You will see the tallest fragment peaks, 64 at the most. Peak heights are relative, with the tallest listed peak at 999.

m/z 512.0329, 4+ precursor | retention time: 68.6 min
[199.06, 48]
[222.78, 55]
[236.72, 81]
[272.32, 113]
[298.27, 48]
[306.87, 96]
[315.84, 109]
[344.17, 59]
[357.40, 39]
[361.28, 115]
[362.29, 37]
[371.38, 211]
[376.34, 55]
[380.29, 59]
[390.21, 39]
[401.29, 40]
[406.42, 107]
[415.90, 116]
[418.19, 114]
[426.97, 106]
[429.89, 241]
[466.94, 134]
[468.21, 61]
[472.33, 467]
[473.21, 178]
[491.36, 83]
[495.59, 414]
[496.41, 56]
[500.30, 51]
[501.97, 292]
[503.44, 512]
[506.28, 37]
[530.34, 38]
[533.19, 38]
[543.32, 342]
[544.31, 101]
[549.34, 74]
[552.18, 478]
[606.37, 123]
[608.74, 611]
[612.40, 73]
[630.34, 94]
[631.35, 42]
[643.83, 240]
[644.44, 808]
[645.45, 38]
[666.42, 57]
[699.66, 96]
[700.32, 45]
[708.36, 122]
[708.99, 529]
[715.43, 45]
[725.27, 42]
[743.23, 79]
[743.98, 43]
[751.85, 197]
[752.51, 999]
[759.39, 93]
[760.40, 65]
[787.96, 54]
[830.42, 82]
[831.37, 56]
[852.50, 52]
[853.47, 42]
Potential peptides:
  [+229.1629]-NQASEALLHHANELIR, 99%
Error: +0.4 ppm | Cleavages seen: 13 of 15 | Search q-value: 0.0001 | Order not fixed by the main ion series: L14-R16
Annotation: 344.17 b(1), 401.29 y(3), 426.97 y(7)²⁺, 429.89 y(11)³⁺, 472.33 b(2), 473.21 b(2) isotope, 495.59 y(8)²⁺, 501.97 y(13)³⁺, 530.34 y(4), 543.32 b(3), 544.31 b(3) isotope, 552.18 y(9)²⁺, 608.74 y(10)²⁺, 612.40 b(4)-H2O, 630.34 b(4), 631.35 b(4) isotope, 643.83 y(11)²⁺, 644.44 y(5), 645.45 y(5) isotope, 699.66 y(12)-H2O²⁺, 708.36 y(12)²⁺, 715.43 y(6), 751.85 y(13)²⁺, 759.39 b(5), 830.42 b(6), 831.37 b(6) isotope, 852.50 y(7)

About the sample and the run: Organism of origin: Homo sapiens. Sample conditions: run type: fraction series; strain: Jurkat; material: cells; health: T-cell acute lymphoblastic leukemia cell line; time: 4 hours; tmt channels: vehicle (DMSO) x3, ALV1 1 µM, ALV2 1 µM; fraction: 3. Digestion enzyme: trypsin. Which instrument and fragmentation? Orbitrap Fusion Lumos and CID. Fragment masses are of low resolution, good to about 0.5 m/z.